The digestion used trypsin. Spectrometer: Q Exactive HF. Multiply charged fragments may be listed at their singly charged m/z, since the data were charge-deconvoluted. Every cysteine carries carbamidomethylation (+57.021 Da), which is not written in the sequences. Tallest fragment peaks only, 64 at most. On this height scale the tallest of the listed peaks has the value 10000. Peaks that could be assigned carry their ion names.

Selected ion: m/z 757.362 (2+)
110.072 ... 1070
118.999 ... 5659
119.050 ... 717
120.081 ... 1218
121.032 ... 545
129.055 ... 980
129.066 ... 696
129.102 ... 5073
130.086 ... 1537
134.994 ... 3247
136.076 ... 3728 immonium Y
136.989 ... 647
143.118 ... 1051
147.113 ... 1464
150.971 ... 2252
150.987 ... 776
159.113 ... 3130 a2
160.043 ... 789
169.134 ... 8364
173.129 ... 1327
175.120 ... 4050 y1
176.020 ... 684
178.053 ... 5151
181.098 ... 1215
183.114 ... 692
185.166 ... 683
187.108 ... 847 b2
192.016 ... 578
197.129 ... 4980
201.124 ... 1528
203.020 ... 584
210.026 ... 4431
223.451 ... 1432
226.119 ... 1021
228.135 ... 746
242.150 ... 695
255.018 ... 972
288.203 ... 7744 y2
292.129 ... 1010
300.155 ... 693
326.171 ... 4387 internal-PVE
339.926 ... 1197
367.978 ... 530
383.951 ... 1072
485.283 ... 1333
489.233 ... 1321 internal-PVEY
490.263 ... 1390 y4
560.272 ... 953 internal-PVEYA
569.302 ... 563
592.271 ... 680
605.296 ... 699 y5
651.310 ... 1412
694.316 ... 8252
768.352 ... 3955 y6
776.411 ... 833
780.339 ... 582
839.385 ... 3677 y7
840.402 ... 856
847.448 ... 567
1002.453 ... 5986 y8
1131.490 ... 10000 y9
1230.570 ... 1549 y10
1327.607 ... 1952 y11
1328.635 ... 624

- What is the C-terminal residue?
  R, arginine.

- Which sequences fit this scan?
  SVPVEYAYDSDIR - secure, 99%

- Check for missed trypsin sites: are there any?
  Zero missed sites.

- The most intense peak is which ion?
  m/z 1131.490 is due to y9, that is, the last 9 residues (EYAYDSDIR), charge 1+.